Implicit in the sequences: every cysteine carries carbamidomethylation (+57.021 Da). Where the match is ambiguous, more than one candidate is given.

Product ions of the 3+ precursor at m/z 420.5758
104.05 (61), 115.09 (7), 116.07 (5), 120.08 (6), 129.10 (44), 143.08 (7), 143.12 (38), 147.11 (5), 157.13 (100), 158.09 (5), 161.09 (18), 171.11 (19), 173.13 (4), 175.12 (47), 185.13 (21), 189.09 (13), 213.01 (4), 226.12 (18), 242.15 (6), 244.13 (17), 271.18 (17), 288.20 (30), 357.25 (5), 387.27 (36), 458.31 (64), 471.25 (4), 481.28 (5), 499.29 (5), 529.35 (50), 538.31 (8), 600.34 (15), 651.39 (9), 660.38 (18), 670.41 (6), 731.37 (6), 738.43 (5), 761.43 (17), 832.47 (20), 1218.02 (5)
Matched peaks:
| m/z | ion |
|---|---|
| 175.12 | y1 +R |
| 288.20 | y2 +I |
| 387.27 | y3 +V |
| 458.31 | y4 +A |
| 529.35 | y5 +A |
| 660.38 | y6 +M |
| 761.43 | y7 +T |
| 832.47 | y8 +A |
| 185.13 | b2 +AI |
| 499.29 | b5 +DKA |
| 600.34 | b6 +T |
| 731.37 | b7 +M |
| 158.09 | y1-NH3 |
| 271.18 | y2-NH3 |
| 481.28 | b5-H2O |
| 157.13 | a2 |
| 115.09 | internal AA-CO |
| 143.08 | internal AA |
| 143.12 | internal AV-CO |
| 171.11 | internal AV |
| 242.15 | internal AAV |
| 244.13 | internal DK |
| 104.05 | imm(M) |
Candidate peptides:
- AIDKATMAAVIR [0.99]
PTMs: none | Elemental formula: C54H98N16O16S | Monoisotopic mass: 1258.7067 Da | Mass error: -0.9 ppm | Explained intensity: 79% | Cleavages seen: 9 of 11 | Neutral mass: 1258.706 Da

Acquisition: Derived from Microbacterium sp. Conditions of this sample: strain: HG3. Proteins were subjected to digestion with trypsin. Recorded on Q Exactive HF.